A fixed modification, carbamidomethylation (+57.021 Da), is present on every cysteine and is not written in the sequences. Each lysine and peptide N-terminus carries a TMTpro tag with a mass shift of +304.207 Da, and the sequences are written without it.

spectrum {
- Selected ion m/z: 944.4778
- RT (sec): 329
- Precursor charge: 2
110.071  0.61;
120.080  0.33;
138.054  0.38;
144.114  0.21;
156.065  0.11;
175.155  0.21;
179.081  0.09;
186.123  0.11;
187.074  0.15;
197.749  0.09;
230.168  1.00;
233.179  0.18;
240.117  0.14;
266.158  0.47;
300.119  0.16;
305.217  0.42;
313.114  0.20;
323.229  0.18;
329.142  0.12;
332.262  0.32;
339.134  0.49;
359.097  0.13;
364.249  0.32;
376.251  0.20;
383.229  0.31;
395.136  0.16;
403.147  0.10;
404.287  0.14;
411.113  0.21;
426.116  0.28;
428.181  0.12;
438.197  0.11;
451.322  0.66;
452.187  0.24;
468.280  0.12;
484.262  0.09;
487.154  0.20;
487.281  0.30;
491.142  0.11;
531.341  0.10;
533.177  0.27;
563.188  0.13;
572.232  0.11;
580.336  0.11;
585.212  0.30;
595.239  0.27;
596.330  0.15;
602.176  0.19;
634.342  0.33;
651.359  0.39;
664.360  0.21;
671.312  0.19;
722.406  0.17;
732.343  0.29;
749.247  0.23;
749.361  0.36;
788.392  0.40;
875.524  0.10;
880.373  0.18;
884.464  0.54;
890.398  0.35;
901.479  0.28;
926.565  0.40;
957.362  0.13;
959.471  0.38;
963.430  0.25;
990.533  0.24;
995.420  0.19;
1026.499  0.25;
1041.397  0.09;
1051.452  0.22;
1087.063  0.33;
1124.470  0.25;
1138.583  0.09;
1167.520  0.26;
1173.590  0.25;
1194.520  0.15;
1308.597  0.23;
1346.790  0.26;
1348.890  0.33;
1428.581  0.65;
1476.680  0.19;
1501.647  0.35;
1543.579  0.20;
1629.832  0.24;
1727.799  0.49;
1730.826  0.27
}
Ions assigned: 451.322 [y1 +K]; 376.251 [b1 +A]; 634.342 [b3 +EE]; 749.361 [b4 +D]; 995.420 [b6 +MD]; 1124.470 [b7 +E]; 1308.597 [b9 +AI]; 875.524 [y5-H2O]; 990.533 [y6-H2O]; 487.281 [b2-H2O]
Sequences that fit: {"AEEDMDEAIEK": "90%"}
Modifications: only the fixed ones; Monoisotopic mass: 1886.9429 Da; Precursor error: -1.0 ppm; Intensity explained: 13%; Bond coverage: 7 of 10; Protein: Microtubule-associated protein 1B (MAP1B, P46821); Observed mass: 1886.941 Da

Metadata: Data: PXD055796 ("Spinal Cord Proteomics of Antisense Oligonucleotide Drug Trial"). Sample source (organism): Homo sapiens. Conditions of this sample: run type: fraction series; material: spinal cord tissue; extract: high-pH reversed-phase peptide fraction; fraction: 23. The digestion used trypsin. Spectra were acquired by HCD fragmentation; the instrument was Orbitrap Astral.